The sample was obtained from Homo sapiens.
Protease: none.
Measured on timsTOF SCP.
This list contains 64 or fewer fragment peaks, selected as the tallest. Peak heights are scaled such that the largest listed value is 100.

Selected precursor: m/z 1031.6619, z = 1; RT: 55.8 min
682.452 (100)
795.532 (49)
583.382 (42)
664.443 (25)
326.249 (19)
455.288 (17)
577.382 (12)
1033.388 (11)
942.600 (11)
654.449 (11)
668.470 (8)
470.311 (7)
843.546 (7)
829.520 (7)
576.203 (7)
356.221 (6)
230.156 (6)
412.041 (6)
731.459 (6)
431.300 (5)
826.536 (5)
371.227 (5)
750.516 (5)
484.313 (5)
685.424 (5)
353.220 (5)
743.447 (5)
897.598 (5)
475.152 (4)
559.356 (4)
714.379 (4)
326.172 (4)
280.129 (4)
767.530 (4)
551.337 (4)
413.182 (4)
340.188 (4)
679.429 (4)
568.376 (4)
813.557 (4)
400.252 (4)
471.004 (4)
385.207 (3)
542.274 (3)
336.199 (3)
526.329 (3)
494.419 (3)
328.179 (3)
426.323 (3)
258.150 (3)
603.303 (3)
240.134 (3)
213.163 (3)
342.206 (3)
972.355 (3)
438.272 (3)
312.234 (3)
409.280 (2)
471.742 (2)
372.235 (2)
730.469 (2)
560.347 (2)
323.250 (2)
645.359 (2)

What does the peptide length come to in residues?
A total of 9 residues.

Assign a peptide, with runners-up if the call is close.
VLLEKVIFA - 99%

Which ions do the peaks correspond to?
- b6, 682.452
- b7, 795.532
- b5, 583.382
- b6-H2O, 664.443
- b3, 326.249
- b4, 455.288
- y5, 577.382
- b8, 942.600
- a6, 654.449
- int. LLE, 356.221
- int. LEK, 371.227
- int. LLEK, 484.313
- int. LEK-H2O, 353.220
- int. EK, 258.150
- int. EK-H2O, 240.134
- b2, 213.163
- int. LEK isotope, 372.235
- y5-NH3, 560.347

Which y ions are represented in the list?
y5.

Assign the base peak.
What appears at m/z 682.452 is b6, namely the first 6 residues (VLLEKV), charge 1+.